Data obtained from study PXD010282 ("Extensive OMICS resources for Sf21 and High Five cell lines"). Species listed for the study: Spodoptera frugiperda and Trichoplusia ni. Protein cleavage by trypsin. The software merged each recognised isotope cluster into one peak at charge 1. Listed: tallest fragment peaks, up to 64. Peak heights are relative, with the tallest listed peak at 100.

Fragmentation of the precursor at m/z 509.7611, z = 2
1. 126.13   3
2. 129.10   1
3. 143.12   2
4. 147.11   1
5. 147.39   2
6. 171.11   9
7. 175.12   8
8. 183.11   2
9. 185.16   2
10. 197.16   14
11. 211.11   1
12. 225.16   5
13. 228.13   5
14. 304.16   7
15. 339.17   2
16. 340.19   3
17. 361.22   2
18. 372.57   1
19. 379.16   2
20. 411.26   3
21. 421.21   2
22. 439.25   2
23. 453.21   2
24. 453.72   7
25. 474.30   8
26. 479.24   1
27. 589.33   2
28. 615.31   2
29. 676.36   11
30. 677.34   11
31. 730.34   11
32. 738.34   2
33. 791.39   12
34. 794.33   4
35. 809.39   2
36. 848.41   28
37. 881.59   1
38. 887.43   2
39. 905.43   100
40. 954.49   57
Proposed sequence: IGGDSDLSVR - 99%
Calculated mass: 1017.5091 Da
Precursor error: -1.4 ppm
Intensity explained: 55%
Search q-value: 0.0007
From protein: 6-phosphofructo-2-kinase/fructose-2, 6-bisphosphatase isoform X1 (LOC113501737, A0A7E5WDF3)
Residues: 297-306
Observed mass: 1017.508 Da
Order not fixed by the main ion series: S8-V9
Peaks accounted for: {"a2": 143.12, "b2": 171.11, "y1": 175.12, "b3": 228.13, "y3": 361.22, "y4": 474.30, "y5": 589.33, "y6": 676.36, "y7": 791.39, "y8": 848.41, "y9-H2O": 887.43, "y9": 905.43}